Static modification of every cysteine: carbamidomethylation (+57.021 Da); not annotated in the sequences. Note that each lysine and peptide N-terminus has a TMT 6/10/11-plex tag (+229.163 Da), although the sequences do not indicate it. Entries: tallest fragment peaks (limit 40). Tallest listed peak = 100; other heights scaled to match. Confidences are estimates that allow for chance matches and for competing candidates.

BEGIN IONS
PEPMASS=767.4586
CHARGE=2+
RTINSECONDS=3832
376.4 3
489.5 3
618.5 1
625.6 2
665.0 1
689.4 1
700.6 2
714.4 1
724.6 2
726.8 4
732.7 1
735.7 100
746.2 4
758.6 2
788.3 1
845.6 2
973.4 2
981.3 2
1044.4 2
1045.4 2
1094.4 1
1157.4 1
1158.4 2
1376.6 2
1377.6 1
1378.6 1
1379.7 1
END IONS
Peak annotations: 746.2: y4, 489.5: y2, 788.3: b5
Peptide: M(+15.99)LAQVQELK
Estimated probability: 90%
Modified residues: oxidation on M1
Formula: C62[13C]8H122N14[15N]2O19S
Monoisotopic mass: 1532.9002 Da
Mass error: +1.6 ppm
Share of listed intensity explained: 5%
Bond coverage: 2 of 8
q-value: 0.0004
From protein: E3 ubiquitin-protein ligase TRIM71 (TRIM71, Q2Q1W2)
Residues: 437-445
Organism: Homo sapiens
Measured neutral mass: 1532.903 Da
Stretches of unproven order: M1-V5, Q6-E7, L8-K9

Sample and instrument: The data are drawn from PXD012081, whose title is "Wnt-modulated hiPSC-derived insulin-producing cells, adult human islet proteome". In terms of species, the sample is from Homo sapiens. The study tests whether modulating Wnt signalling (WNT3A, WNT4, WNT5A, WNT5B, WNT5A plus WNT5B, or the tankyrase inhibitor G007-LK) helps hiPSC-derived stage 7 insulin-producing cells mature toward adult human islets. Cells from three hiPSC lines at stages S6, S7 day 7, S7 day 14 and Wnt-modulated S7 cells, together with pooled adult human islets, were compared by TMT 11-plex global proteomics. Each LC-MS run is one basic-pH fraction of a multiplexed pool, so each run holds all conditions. Recorded for this sample: run type: fraction series; material: hiPSC-derived pancreatic endocrine cells and adult pancreatic islets (mixed in TMT pool); extract: basic pH reversed-phase peptide fraction. Cleavage enzyme: trypsin. The instrument was Orbitrap Fusion, and the fragmentation method was CID. Fragment masses are of low resolution, good to about 0.5 m/z.